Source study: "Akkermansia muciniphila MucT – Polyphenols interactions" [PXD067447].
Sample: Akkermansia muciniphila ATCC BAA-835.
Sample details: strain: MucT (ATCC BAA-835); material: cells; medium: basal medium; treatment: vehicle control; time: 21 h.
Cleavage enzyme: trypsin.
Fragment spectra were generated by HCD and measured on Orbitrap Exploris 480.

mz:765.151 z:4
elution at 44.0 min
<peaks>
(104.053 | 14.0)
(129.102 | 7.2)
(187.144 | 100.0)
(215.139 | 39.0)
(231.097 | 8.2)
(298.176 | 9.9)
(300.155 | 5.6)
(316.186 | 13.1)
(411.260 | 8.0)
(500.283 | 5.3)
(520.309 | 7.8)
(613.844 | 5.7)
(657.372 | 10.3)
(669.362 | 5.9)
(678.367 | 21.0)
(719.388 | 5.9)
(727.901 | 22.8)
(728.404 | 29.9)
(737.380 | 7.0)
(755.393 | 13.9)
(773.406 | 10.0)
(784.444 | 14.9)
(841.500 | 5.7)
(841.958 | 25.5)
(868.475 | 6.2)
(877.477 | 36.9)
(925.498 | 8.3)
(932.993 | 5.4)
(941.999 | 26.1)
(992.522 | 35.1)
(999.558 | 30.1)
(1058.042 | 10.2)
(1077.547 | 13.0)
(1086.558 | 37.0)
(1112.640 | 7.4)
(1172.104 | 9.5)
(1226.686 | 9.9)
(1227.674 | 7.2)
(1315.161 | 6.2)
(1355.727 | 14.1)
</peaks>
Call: TITIADTGIGMTEADLVENLGTIAHSGTKK
Reliability: 99%
Other possibilities: none found
PTMs: none
Molecular formula: C130H221N35O47S
Calculated monoisotopic mass: 3056.5700 Da
Explained intensity: 96%
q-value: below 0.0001
From protein: Chaperone protein HtpG (htpG, B2UP42)
Neutral mass: 3056.575 Da
Residues whose order the peaks leave open: T1-I2, A5-G8, G21-I23, S26-K30
Fragment annotation: 104.05 (M immonium); 129.10 (y1-H2O); 187.14 (a2); 215.14 (b2); 231.10 (internal-TE); 298.18 (b3-H2O); 300.16 (internal-IAD); 316.19 (b3); 411.26 (b4-H2O); 500.28 (y10^2); 520.31 (y5); 613.84 (y12^2); 657.37 (y6); 669.36 (y13-H2O^2); 678.37 (y13^2); 719.39 (y14-NH3^2); 727.90 (y14^2); 728.40 (y7); 755.39 (b8-H2O); 773.41 (b8); 784.44 (y15^2); 841.96 (y16^2); 868.48 (b9-H2O); 877.48 (y17^2); 925.50 (b10-H2O); 932.99 (y18-H2O^2); 942.00 (y18^2); 992.52 (y19^2); 999.56 (y10); 1058.04 (y20^2); 1077.55 (y21-H2O^2); 1086.56 (y21^2); 1112.64 (y11); 1226.69 (y12); 1315.16 (y26^2); 1355.73 (y13)